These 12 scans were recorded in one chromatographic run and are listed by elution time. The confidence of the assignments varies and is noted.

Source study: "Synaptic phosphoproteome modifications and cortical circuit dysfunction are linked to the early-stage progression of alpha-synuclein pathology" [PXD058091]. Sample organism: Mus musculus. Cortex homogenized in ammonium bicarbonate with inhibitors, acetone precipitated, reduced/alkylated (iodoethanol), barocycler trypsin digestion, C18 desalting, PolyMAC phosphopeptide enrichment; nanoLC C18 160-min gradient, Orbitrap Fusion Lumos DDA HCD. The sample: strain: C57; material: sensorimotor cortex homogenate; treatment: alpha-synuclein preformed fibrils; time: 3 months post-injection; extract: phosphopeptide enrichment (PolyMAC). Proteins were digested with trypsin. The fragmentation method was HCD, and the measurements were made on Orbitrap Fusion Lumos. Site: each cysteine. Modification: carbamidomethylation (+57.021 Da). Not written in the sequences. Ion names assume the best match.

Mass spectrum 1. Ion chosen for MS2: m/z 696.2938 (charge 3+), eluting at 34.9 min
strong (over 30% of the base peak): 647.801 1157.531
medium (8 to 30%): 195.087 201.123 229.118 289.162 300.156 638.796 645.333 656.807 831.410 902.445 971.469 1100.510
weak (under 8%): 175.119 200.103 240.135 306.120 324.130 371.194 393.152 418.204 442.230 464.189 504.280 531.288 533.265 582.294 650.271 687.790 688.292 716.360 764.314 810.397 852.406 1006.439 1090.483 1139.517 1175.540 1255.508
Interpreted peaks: y1 = 175.119, b2 = 200.103, y4 = 504.280, y12-H3PO4^2 = 638.796, y12^2 = 687.790, y12^2 iso1 = 688.292, y6 = 716.360, y10-H3PO4 = 1090.483
Plausible peptides:
- AQSSAMHSVSSMS(+79.97)PDTEVR (confidence 75%)
- AQSSAMHSVSS(+79.97)MSPDTEVR (confidence 5%)
- AQSSAMHSVS(+79.97)SMSPDTEVR (confidence 5%)
- other (confidence 15%)
The peaks do not settle the modification site.

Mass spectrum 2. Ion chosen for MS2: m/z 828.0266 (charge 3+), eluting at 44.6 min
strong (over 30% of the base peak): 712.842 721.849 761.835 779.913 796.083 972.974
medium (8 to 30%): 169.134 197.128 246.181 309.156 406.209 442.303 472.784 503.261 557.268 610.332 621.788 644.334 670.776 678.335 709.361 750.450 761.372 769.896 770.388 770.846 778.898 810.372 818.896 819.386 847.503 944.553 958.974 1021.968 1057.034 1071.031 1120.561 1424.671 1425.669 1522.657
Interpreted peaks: y9^2 = 472.784, y7 = 750.450, y8 = 847.503, y9 = 944.553
Plausible peptides:
- RGCCY(+79.97)SGSLQECPPGPPAPRR (confidence 20%)
- RGCCYSGS(+79.97)LQECPPGPPAPRR (confidence 20%)
- RGCCYS(+79.97)GSLQECPPGPPAPRR (confidence 20%)
- other (confidence 40%)
The peaks do not settle the modification site.

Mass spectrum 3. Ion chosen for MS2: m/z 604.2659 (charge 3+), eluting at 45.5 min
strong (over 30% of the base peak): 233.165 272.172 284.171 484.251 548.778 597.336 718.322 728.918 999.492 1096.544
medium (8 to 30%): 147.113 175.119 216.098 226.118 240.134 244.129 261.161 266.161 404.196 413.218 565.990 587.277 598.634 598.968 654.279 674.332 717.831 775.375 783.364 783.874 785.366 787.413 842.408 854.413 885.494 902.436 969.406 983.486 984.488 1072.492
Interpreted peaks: y1 = 147.113, a2 = 233.165, b2 = 261.161, y2-H2O = 266.161, y2 = 284.171, y3 = 413.218, y4 = 484.251, y5 = 597.336, y11^2 = 654.279, y14-H3PO4^2 = 783.364, b7 = 785.366, b9-H3PO4 = 969.406, y10-H3PO4 = 1072.492
Plausible peptides:
- FLQDHGSDS(+79.97)FLAEHK (confidence 65%)
- FLQDHGS(+79.97)DSFLAEHK (confidence 35%)
The peaks do not settle the modification site.
Likely co-fragmented peptide: KLDDDKPPDICLEPR, 3+, precursor 604.30. Ions: y1 = 175.119, y2 = 272.172, y5 = 674.332, y6 = 787.413, y8 = 999.492, y9 = 1096.544

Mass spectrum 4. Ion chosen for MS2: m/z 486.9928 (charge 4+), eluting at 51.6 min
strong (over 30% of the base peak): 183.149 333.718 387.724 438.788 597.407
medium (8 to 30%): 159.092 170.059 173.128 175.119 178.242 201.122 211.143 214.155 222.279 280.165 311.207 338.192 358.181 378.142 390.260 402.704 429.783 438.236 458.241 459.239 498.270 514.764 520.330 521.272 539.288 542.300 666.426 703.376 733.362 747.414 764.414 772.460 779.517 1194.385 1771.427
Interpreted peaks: imm(W) = 159.092, y7-H2O^2 = 358.181, y8^2 = 402.704, y4 = 438.236, y10-NH3^2 = 514.764, y5-H2O = 521.272, y5 = 539.288, b5-H3PO4 = 703.376, y7 = 733.362
Plausible peptides:
- KRYS(+79.97)WVQLAGHTGSFK (confidence 65%)
- KRY(+79.97)SWVQLAGHTGSFK (confidence 20%)
The peaks do not settle the modification site.

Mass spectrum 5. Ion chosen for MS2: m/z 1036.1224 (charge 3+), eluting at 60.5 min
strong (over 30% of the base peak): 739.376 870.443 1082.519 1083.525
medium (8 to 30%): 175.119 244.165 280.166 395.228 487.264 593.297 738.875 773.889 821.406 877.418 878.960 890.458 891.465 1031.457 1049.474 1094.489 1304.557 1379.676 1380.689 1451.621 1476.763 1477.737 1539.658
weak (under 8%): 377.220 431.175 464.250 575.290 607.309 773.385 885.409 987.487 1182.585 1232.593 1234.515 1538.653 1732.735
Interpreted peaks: y1 = 175.119, b5-H2O = 575.290, b5 = 593.297, b7 = 821.406, y8 = 877.418, y10-H2O = 1031.457, y10 = 1049.474, y22-H3PO4^2 = 1094.489, y13-H3PO4 = 1304.557, y14-H3PO4 = 1451.621, y15-H3PO4 = 1538.653, y15-H3PO4 iso1 = 1539.658, y17-H3PO4 = 1732.735
Plausible peptides:
- KYSDVEVPASVTGHSFAS(+79.97)DGDSGTCSPLR (confidence 85%)
- other (confidence 15%)

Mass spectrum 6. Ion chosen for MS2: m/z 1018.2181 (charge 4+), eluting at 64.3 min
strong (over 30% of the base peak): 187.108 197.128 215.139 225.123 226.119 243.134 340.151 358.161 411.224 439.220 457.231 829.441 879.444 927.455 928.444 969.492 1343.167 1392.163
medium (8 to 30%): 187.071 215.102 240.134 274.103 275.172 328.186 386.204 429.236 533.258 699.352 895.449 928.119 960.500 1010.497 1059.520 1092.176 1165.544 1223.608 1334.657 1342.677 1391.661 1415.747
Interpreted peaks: GE internal = 187.071, DV-CO internal = 187.108, DV internal = 215.102, a2 = 215.139, b2-H2O = 225.123, PQ internal = 226.119, APA internal = 240.134, b2 = 243.134, GES internal = 274.103, y2 = 275.172, IDV internal = 328.186, b3-H2O = 340.151, b3 = 358.161, y3-H2O = 386.204, a4 = 429.236, b4-H2O = 439.220, b4 = 457.231, y4 = 533.258, b6 = 699.352, y7 = 829.441, y17-H3PO4^2 = 928.444, y9-H3PO4 = 969.492, y27-H3PO4^2 = 1391.661, y27-H3PO4^2 iso1 = 1392.163
Plausible peptides:
- EIDVLEFGESAPAASKENSAAPS(+79.97)PGRPQSAS(+79.97)PAKEEQK (confidence 70%)
- EIDVLEFGESAPAASKENSAAPS(+79.97)PGRPQS(+79.97)ASPAKEEQK (confidence 10%)
- EIDVLEFGESAPAASKENSAAPSPGRPQS(+79.97)AS(+79.97)PAKEEQK (confidence 5%)
- other (confidence 15%)
The peaks do not settle the modification site.

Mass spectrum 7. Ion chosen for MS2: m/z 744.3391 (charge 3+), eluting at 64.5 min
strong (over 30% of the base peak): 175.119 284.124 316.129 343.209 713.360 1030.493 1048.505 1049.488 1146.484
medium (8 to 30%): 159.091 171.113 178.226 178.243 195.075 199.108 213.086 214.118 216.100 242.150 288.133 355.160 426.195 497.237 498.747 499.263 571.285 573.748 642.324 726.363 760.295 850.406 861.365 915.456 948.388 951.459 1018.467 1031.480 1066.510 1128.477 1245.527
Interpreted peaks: imm(W) = 159.091, PT-CO internal = 171.113, y1 = 175.119, PT internal = 199.108, AAA internal = 214.118, a2 = 288.133, b2 = 316.129, y3 = 343.209, y5-H3PO4 = 499.263, b5 = 571.285, y10^2 = 573.748, b6 = 642.324, b7 = 713.360, y6 = 760.295, y8-H3PO4 = 850.406, y8 = 948.388, y9-H3PO4 = 951.459, y10-H3PO4 = 1048.505, y10-H2O = 1128.477, y10 = 1146.484
Plausible peptides:
- WEIAAAAAETAPTSTYSS(+79.97)PAR (confidence 90%)
- WEIAAAAAETAPTSTYS(+79.97)SPAR (confidence 10%)
The peaks do not settle the modification site.

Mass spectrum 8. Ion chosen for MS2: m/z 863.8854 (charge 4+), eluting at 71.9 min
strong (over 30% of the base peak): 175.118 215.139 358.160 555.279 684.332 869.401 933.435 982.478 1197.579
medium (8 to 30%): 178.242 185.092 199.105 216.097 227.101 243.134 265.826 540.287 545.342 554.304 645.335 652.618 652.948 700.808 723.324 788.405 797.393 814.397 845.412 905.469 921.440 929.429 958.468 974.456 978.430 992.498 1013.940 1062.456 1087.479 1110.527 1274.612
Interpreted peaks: y1 = 175.118, a2 = 215.139, SQ internal = 216.097, b2 = 243.134, b3 = 358.160, y4 = 555.279, b16^3 = 652.948, y5 = 684.332, y7 = 869.401, b8 = 933.435, y8 = 982.478, y9 = 1110.527, y10 = 1197.579
Plausible peptides:
- LEDVTTHHPWPCS(+79.97)TSQDALSQLGQEGWHR (confidence 30%)
- LEDVTTHHPWPCSTS(+79.97)QDALSQLGQEGWHR (confidence 30%)
- LEDVTTHHPWPCST(+79.97)SQDALSQLGQEGWHR (confidence 15%)
- LEDVTT(+79.97)HHPWPCSTSQDALSQLGQEGWHR (confidence 5%)
- other (confidence 20%)
The peaks do not settle the modification site.

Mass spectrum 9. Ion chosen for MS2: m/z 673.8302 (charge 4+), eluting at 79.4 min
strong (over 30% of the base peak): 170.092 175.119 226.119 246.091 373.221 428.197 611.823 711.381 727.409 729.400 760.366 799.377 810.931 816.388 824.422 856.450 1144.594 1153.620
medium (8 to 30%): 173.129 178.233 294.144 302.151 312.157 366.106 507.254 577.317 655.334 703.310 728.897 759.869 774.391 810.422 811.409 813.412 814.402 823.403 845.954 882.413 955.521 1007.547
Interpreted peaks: y1 = 175.119, b2 = 246.091, PTS(+79.97) internal = 366.106, y3 = 373.221, b4-H2O = 428.197, y10^2 = 577.317, y11-H3PO4^2 = 611.823, b6 = 703.310, y6 = 727.409, y13^2 = 759.869, y13^2 iso1 = 760.366, b7-NH3 = 799.377, b7 = 816.388, y7 = 856.450, y16^2 = 882.413, y8 = 955.521, y10 = 1153.620
Plausible peptides:
- NMTVEQLLTGSPTS(+79.97)PTVEPEKPTR (confidence 95%)

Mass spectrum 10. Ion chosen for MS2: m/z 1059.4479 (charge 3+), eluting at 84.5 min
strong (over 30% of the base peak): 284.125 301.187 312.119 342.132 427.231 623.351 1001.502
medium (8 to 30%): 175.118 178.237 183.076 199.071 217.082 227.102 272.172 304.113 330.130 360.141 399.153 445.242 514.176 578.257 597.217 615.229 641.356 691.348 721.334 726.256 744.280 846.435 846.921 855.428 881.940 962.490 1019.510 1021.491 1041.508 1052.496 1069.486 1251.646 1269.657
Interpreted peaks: b2-H3PO4 = 183.076, ES-H2O internal = 199.071, ES internal = 217.082, PE internal = 227.102, DAP internal = 284.125, y3 = 301.187, SDT internal = 304.113, b3-H3PO4 = 312.119, PED internal = 342.132, TEE internal = 360.141, b4-H3PO4 = 399.153, y5-H2O = 427.231, y5 = 445.242, b5-H3PO4 = 514.176, PEDVH internal = 578.257, b6-H3PO4 = 615.229, y7-H2O = 623.351, y7 = 641.356, b7-H3PO4 = 744.280, y17-H2O^2 = 846.435, y17-NH3^2 = 846.921, y17^2 = 855.428, y18-H2O^2 = 881.940, y10 = 962.490, y11-H2O = 1001.502, y11 = 1019.510, y20-NH3^2 = 1021.491, y13-H2O = 1251.646, y13 = 1269.657
Plausible peptides:
- (+42.01)-AS(+79.97)ESDTEEFYDAPEDVHLGTGYPVGSPGK (confidence 35%)
- (+42.01)-ASES(+79.97)DTEEFYDAPEDVHLGTGYPVGSPGK (confidence 25%)
- (+42.01)-ASESDT(+79.97)EEFYDAPEDVHLGTGYPVGSPGK (confidence 10%)
- (+42.01)-ASESDTEEFY(+79.97)DAPEDVHLGTGYPVGSPGK (confidence 10%)
- other (confidence 20%)
The peaks do not settle the modification site.

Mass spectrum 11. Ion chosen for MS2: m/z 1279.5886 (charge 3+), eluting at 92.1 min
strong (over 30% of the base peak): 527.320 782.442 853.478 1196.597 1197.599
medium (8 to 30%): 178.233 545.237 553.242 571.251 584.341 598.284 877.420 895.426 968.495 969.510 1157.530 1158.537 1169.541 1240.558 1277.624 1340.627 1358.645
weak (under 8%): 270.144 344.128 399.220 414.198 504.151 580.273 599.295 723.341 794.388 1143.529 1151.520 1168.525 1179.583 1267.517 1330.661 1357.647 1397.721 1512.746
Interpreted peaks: APT internal = 270.144, PMD internal = 344.128, PSTQ internal = 414.198, y5 = 527.320, y6 = 584.341, y8 = 782.442, y9 = 853.478, y12 = 1196.597, y12 iso1 = 1197.599
Plausible peptides:
- TSPSSFPS(+79.97)PSTQPPGPSWTATFDTVPMDAPTGPPVSK (confidence 20%)
- TS(+79.97)PSSFPSPSTQPPGPSWTATFDTVPMDAPTGPPVSK (confidence 15%)
- TSPSS(+79.97)FPSPSTQPPGPSWTATFDTVPMDAPTGPPVSK (confidence 5%)
- other (confidence 60%)
The peaks do not settle the modification site.

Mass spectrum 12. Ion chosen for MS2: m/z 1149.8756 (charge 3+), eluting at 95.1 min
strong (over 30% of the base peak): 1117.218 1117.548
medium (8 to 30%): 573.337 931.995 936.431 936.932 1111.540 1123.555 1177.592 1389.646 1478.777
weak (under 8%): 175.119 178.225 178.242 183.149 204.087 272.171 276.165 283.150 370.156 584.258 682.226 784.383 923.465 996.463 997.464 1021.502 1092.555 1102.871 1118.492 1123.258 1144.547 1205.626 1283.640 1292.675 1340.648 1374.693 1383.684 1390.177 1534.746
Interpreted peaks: y1 = 175.119, y2 = 272.171, b3-H3PO4 = 283.150, y5 = 573.337, b5-H3PO4 = 584.258, b5 = 682.226, b7-H3PO4 = 784.383, y17^2 = 931.995, b17-H3PO4^2 = 936.431, b17-H3PO4^2 iso1 = 936.932, b9-H3PO4 = 996.463, b9-H3PO4 iso1 = 997.464, y10 = 1092.555, precursor-H3PO4^3 = 1117.218, precursor-H3PO4^3 iso1 = 1117.548, y22^2 = 1177.592, y11 = 1205.626, y24^2 = 1283.640, y12 = 1292.675, y26-H2O^2 = 1374.693, y26^2 = 1383.684, y14 = 1478.777
Plausible peptides:
- RGS(+79.97)WDSLPDTSSTDRLDSVSIGSFLDTVTPR (confidence 90%)